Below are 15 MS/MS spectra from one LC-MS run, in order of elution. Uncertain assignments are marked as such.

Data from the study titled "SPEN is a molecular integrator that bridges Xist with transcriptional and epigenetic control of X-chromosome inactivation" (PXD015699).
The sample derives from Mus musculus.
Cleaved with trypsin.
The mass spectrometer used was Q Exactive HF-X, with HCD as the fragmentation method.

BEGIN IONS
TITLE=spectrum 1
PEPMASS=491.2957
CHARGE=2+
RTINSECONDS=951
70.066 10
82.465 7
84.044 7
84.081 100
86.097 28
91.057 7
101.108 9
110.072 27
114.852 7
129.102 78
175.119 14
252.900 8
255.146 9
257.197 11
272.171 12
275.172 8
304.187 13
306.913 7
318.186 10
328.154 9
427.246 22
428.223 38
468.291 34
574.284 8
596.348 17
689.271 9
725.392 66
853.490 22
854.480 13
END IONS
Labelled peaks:
y1: 175.119
y2: 272.171
y4: 468.291
y5: 596.348
y6: 725.392
y7: 853.490
y7++: 427.246
b2: 257.197
y2-NH3: 255.146
a1: 101.108
Imm-P: 70.066
Imm-E-H2O: 84.044
Imm-K-NH3: 84.081
What it could be:
1. KKEQPVPR	high, 99%

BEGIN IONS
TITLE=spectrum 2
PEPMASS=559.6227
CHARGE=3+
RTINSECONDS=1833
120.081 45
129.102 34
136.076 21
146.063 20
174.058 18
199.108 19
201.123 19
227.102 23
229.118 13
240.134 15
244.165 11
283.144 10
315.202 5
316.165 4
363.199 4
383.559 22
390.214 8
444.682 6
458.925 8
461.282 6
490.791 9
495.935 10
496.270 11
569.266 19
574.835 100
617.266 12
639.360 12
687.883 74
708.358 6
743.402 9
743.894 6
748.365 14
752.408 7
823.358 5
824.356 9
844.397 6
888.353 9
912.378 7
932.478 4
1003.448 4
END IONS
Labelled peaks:
y8++: 490.791
y10++: 574.835
y11++: 639.360
y12++: 687.883
y12+++: 458.925
y13++: 752.408
b1: 174.058
y13-H2O++: 743.402
y13-NH3++: 743.894
a1: 146.063
internal-PAA: 240.134
What it could be:
1. [+42.0106]-MEPEPAAQKQPRPR	fairly high, 90%

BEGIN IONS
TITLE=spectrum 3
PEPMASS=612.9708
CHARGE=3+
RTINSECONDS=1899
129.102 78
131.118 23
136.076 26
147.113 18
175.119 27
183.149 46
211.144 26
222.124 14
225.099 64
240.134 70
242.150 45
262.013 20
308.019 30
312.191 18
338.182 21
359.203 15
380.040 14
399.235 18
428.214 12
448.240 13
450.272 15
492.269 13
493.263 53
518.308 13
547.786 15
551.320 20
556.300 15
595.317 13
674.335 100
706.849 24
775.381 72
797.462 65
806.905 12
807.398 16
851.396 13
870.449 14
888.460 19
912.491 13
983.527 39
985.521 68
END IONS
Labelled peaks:
y1: 175.119
y4: 518.308
y7: 870.449
y12++: 706.849
y14++: 806.905
b2: 225.099
b3: 338.182
What it could be:
1. SHLSPSQTEHSQPFVR	fairly high, 90%

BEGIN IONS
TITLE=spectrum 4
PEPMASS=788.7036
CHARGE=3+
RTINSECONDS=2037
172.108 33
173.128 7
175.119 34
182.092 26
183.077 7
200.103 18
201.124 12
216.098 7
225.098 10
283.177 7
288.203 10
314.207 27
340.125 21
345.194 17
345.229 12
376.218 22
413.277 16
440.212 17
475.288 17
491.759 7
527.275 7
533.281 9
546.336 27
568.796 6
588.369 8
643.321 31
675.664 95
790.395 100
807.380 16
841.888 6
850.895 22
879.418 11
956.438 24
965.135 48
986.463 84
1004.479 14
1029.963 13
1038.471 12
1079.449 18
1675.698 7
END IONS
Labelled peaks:
y1: 175.119
y4: 533.281
y5++: 345.194
y10++: 643.321
y16+++: 675.664
b2: 225.098
b3: 340.125
b9: 1079.449
b14: 1675.698
b17++: 1038.471
y16-NH3++: 1004.479
b16-NH3++: 956.438
b17-NH3++: 1029.963
What it could be:
1. HSDPWGRQDQQQPDRPFNR	fairly high, 90%

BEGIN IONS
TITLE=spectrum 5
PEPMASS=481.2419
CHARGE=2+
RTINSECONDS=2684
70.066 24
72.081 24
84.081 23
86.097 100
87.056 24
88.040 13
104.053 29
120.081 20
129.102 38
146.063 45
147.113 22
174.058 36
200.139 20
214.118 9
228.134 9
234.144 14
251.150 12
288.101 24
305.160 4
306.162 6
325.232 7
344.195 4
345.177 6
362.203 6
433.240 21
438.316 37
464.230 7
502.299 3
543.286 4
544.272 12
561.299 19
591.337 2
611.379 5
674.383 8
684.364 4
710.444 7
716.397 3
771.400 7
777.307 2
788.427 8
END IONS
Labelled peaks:
y1: 147.113
y2: 234.144
y3: 362.203
y4: 433.240
y5: 561.299
y6: 674.383
y7: 788.427
b1: 174.058
b2: 288.101
y1-H2O: 129.102
y3-H2O: 344.195
y3-NH3: 345.177
y5-H2O: 543.286
y5-NH3: 544.272
y7-NH3: 771.400
a1: 146.063
internal-NL-CO: 200.139
internal-NL: 228.134
Imm-K-NH3: 84.081
Imm-L/I: 86.097
Imm-N: 87.056
Imm-M: 104.053
What it could be:
1. [+42.0106]-MNLQAQSK	high, 99%

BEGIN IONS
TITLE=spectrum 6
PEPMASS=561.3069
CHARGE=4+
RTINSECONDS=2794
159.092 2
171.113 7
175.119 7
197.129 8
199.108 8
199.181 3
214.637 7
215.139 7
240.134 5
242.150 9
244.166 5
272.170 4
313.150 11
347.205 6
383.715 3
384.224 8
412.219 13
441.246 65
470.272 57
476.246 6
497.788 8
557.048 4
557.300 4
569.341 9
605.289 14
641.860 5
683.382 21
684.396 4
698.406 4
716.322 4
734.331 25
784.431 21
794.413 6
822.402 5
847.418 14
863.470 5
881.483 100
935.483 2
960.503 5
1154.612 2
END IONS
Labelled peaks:
y1: 175.119
y3: 347.205
y4: 476.246
y5: 605.289
y6: 734.331
y7: 847.418
y8: 960.503
b9: 1154.612
b10++: 641.860
b11++: 698.406
y6-H2O: 716.322
b6-NH3++: 383.715
p-NH3++++: 557.048
p-NH3++++ M+1: 557.300
What it could be:
1. KIRQQEIEEKLIEEETAR	fairly high, 90%

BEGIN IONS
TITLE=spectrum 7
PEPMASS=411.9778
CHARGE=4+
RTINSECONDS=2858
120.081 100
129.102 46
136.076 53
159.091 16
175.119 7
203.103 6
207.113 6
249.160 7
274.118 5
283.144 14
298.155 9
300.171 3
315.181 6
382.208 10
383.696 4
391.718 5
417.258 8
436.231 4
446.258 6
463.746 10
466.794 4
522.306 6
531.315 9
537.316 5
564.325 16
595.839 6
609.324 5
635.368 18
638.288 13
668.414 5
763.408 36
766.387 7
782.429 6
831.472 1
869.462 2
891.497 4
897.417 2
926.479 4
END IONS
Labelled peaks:
y1: 175.119
y3: 436.231
y5: 638.288
y6: 766.387
y6++: 383.696
y7: 897.417
b5: 522.306
Imm-F: 120.081
What it could be:
1. LLHGTLIMKDSNFR	fairly high, 90%
Probably co-isolated: FYGSFAFNRK, charge 3, m/z 412.88; its peaks: y3 417.258, y4 564.325, y5 635.368, y6 782.429, y7 869.462

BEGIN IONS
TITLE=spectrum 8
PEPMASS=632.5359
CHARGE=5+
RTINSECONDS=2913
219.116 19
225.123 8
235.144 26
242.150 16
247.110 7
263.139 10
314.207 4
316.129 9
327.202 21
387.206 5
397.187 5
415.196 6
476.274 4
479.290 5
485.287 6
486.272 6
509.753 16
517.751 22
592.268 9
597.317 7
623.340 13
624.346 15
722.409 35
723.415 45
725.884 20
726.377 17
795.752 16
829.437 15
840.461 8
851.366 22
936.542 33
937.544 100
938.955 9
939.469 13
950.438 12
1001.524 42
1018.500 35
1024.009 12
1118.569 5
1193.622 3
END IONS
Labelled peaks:
y9: 1118.569
y15++: 938.955
y17++: 1024.009
y20+++: 795.752
y21+++: 829.437
b2: 242.150
b2-NH3: 225.123
What it could be:
1. LQQGFVTPLKAVDNTYHKETEKENLQK	low, 60%

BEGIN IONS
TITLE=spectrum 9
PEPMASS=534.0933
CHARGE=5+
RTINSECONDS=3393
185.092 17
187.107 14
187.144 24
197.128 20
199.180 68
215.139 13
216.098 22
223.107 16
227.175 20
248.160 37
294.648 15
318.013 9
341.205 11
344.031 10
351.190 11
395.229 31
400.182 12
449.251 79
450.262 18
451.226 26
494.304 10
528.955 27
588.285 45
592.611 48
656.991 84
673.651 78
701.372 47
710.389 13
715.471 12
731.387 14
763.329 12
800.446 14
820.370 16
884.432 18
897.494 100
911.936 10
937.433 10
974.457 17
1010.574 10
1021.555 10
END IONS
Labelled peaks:
y3: 451.226
y4: 588.285
y4++: 294.648
y5: 701.372
y5++: 351.190
y6: 800.446
y7: 897.494
y7++: 449.251
y8: 1010.574
b2: 227.175
a2: 199.180
internal-PS: 185.092
internal-TL-CO: 187.144
internal-PV: 197.128
internal-TL: 215.139
internal-SQ: 216.098
internal-PSQS: 400.182
What it could be:
1. LLPSQSPDQHPNKTLLPVLHFER	fairly high, 90%

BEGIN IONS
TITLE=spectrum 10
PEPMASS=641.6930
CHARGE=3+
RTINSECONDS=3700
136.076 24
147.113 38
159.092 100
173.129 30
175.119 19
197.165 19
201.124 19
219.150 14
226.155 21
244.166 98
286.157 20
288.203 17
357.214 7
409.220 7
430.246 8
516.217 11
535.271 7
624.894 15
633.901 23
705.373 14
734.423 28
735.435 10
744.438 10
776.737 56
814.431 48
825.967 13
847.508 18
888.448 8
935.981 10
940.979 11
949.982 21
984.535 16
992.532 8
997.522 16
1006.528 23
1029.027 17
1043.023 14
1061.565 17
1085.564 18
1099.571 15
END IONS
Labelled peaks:
y1: 175.119
y2: 288.203
y6: 734.423
y7: 847.508
What it could be:
1. LADHFGGKLHLGFIEIR	fairly high, 90%

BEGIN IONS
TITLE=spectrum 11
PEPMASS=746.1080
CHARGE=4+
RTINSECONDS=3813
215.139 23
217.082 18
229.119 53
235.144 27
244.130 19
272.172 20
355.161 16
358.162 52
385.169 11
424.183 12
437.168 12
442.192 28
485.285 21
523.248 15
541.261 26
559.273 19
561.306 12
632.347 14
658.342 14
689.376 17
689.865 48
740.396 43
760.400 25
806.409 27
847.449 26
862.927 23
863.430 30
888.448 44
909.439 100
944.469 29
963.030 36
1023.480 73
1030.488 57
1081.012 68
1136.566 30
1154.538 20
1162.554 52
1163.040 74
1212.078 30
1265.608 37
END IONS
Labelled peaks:
y4: 561.306
y5: 632.347
y7: 760.400
y12++: 689.865
y13++: 740.396
y15++: 862.927
y16++: 944.469
y18++: 1030.488
y19++: 1081.012
y20++: 1162.554
y21++: 1212.078
b3: 244.130
b6: 559.273
b7: 658.342
b4-H2O: 355.161
b5-H2O: 442.192
b6-H2O: 541.261
internal-SE: 217.082
internal-ID: 229.119
internal-YTGD: 437.168
y15++ M+1: 863.430
What it could be:
1. VGSESVVYTGDYNMTPDRHLGAAWIDK	fairly high, 90%

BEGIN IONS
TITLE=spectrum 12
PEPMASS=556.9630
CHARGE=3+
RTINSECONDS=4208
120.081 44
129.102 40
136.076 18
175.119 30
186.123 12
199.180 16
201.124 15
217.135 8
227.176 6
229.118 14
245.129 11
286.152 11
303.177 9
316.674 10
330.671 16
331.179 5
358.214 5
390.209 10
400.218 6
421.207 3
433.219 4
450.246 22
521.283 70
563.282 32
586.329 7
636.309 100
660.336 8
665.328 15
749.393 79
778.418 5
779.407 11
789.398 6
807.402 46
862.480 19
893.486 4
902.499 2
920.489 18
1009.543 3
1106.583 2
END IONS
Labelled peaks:
y1: 175.119
y2: 303.177
y3: 450.246
y4: 521.283
y5: 636.309
y6: 749.393
y7: 862.480
y8: 1009.543
b4: 400.218
b5: 563.282
b6: 660.336
b6++: 330.671
b7: 807.402
b8: 920.489
y2-NH3: 286.152
y3-NH3: 433.219
b7-H2O: 789.398
a7: 779.407
internal-IL-CO: 199.180
internal-LD-CO: 201.124
internal-PF-CO: 217.135
internal-IL: 227.176
internal-LD: 229.118
internal-PF: 245.129
internal-PFI: 358.214
internal-KEY: 421.207
Imm-F: 120.081
Imm-Y: 136.076
What it could be:
1. AAKEYPFILDAFQR	high, 99%

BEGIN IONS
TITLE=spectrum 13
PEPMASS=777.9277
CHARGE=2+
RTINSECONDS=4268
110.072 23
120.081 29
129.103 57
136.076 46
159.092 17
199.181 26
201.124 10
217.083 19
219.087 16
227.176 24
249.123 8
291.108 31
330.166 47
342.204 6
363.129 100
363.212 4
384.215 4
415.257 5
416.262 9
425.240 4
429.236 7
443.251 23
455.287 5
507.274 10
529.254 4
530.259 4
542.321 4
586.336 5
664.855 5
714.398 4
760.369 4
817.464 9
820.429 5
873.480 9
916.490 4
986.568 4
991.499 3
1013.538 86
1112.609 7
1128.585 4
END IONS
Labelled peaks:
y4: 416.262
y9: 916.490
y10: 1013.538
y10++: 507.274
y11: 1112.609
b2: 217.083
b3: 330.166
b4: 443.251
b5: 542.321
b4-H2O: 425.240
a4: 415.257
internal-LDL: 342.204
internal-ELLV: 455.287
What it could be:
1. SELLVPGSQLDLGAR	fairly high, 90%

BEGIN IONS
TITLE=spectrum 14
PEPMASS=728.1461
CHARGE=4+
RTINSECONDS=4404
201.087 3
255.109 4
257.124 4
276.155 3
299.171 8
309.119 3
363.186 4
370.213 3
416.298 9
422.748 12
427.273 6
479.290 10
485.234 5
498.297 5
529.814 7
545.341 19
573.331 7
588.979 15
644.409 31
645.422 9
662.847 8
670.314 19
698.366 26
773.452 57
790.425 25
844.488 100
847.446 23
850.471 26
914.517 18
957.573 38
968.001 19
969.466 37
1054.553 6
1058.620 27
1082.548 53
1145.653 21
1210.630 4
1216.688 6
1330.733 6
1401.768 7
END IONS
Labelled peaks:
y3: 416.298
y4: 545.341
y5: 644.409
y6: 773.452
y7: 844.488
y7++: 422.748
y8: 957.573
y8++: 479.290
y9: 1058.620
y9++: 529.814
y10: 1145.653
y10++: 573.331
y11: 1216.688
y12: 1330.733
y13: 1401.768
y16++: 850.471
y17++: 914.517
b8: 670.314
b11: 969.466
b11++: 485.234
b12: 1082.548
b14++: 662.847
b15++: 698.366
b17++: 790.425
b18++: 847.446
b19+++: 588.979
b21-H2O++: 968.001
a12: 1054.553
internal-EA: 201.087
internal-ANA: 257.124
internal-NAI: 299.171
What it could be:
1. KGGPSAGDVEAIKNAIANASTLAEVERLK	high, 99%

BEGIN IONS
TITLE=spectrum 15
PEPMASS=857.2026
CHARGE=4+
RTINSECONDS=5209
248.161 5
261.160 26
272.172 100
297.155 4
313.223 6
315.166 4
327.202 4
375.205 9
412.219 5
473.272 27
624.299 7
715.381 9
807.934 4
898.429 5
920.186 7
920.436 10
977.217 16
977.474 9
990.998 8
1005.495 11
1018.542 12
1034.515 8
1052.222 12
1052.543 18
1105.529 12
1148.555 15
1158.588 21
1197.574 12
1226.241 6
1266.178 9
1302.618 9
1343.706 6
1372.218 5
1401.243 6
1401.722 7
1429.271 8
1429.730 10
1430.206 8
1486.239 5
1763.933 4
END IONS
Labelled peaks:
y2: 272.172
y13++: 715.381
y15++: 807.934
b5: 412.219
b7: 624.299
b11: 1034.515
b31+++: 1052.222
What it could be:
1. SPLGGPDPAELLLMGSYLGKPGPPEPALRQDPR	low, 60%